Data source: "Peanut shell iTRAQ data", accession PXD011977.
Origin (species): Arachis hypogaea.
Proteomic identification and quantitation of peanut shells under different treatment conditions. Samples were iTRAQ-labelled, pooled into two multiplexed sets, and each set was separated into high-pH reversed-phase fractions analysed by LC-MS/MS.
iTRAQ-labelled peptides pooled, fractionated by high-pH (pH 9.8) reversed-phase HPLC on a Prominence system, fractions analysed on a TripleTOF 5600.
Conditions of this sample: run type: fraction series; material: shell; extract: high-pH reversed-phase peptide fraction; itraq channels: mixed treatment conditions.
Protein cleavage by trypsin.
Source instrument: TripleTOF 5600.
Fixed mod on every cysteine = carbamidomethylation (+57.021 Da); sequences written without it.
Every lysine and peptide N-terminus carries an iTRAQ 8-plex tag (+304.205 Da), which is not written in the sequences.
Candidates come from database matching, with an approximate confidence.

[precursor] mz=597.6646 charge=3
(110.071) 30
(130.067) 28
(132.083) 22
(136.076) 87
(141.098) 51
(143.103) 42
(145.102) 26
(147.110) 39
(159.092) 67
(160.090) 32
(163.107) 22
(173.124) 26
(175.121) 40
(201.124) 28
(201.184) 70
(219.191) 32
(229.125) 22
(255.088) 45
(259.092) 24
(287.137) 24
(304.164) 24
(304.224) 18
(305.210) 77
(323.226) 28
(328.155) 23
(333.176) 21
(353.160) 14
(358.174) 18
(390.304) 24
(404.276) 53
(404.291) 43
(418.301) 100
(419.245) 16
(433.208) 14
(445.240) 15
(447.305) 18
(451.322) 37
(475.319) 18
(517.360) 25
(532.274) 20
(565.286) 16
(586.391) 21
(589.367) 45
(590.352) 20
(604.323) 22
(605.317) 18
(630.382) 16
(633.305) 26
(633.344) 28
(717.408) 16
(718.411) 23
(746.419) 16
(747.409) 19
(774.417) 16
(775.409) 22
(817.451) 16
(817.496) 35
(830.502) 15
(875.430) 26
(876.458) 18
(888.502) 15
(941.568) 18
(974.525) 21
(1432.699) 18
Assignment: VANLDVELTVEER (confidence 99%)
Elemental formula: C70[13C]7H131N20[15N]O27
Calculated monoisotopic mass: 1789.9728 Da
Intensity explained: 16%
Bond coverage: 10 of 12
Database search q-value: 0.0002
Organism: Arachis hypogaea
Neutral mass: 1789.972 Da
Peak annotations:
y1 175.121
y2-NH3 287.137
y2 304.164
b1 404.276
y3 433.208
b2 475.319
y4 532.274
b3 589.367
y6 746.419
y7 875.430
y8 974.525